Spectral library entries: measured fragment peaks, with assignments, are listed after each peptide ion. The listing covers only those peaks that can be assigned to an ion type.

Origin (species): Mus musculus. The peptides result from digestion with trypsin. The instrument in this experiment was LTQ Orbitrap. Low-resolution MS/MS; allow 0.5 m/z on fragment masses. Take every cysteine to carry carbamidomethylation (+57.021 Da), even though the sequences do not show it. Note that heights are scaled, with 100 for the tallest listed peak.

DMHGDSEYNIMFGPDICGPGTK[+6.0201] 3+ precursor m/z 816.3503
	peak 408.4 I=7 y4
	peak 465.5 I=19 y5
	peak 476.0 I=52 y9 2+
	peak 504.3 I=42 y10 2+
	peak 577.9 I=44 y11 2+
	peak 581.9 I=35 b10 2+
	peak 625.3 I=38 y6
	peak 643.4 I=24 y12 2+
	peak 647.6 I=45 b11 2+
	peak 712.0 I=31 b12-H2O 2+
	peak 721.0 I=100 b12 2+
	peak 738.5 I=8 y7
	peak 740.5 I=35 b13-H2O 2+
	peak 749.4 I=89 b13 2+
	peak 853.4 I=6 y8
	peak 903.1 I=10 y16 2+ or b16-H2O 2+
	peak 912.0 I=57 b16 2+
	peak 950.5 I=70 y9
	peak 951.6 I=15 y9 13C
	peak 992.0 I=39 b17 2+
	peak 1007.5 I=83 y10
	peak 1008.6 I=17 y10 13C
	peak 1020.5 I=28 b18 2+
	peak 1049.3 I=17 b9
	peak 1148.2 I=33 b21 2+
	peak 1154.6 I=55 y11
	peak 1155.7 I=7 y11 13C
	peak 1162.3 I=34 b10
	peak 1163.4 I=5 b10 13C
	peak 1285.5 I=15 y12
	peak 1293.4 I=34 b11
	peak 1294.5 I=8 b11 13C
	peak 1440.5 I=21 b12
	peak 1441.4 I=12 b12 13C
	peak 1497.5 I=25 b13
	peak 1498.7 I=12 b13 13C
ID confidence: almost certain